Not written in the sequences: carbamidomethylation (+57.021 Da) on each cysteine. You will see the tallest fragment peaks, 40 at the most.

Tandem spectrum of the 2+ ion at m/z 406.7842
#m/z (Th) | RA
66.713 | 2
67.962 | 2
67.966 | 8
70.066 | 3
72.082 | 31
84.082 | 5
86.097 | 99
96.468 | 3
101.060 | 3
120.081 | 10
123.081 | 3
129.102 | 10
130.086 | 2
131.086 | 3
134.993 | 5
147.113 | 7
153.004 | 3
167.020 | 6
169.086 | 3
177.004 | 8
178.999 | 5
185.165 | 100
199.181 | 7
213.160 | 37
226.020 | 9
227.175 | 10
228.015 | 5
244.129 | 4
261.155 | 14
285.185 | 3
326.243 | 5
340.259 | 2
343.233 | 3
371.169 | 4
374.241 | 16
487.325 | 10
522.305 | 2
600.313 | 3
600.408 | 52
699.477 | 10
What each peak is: a2 (185.17), L/I immonium (86.10), y5 (600.41), b2 (213.16), V immonium (72.08), y3 (374.24), y2 (261.16), y1-H2O (129.10), internal LL (227.18), y4 (487.33), y6 (699.48), y1 (147.11), internal LL-CO (199.18), b3 (326.24), K-NH3 immonium (84.08), y2-NH3 (244.13), internal LLL (340.26), y1-NH3 (130.09)
First choice: LVLLLNK
Assignment confidence: almost certain
Modifications: none
Precursor mass error: +0.9 ppm
Share of listed intensity explained: 82%
Precursor neutral mass: 811.554 Da
Order not shown by the fragments: none

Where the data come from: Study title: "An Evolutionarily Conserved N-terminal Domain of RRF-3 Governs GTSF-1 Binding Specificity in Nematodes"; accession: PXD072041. Species in the dataset: Caenorhabditis briggsae and Pristionchus pacificus. Digestion: trypsin. Spectra were recorded on Q Exactive Plus using HCD fragmentation.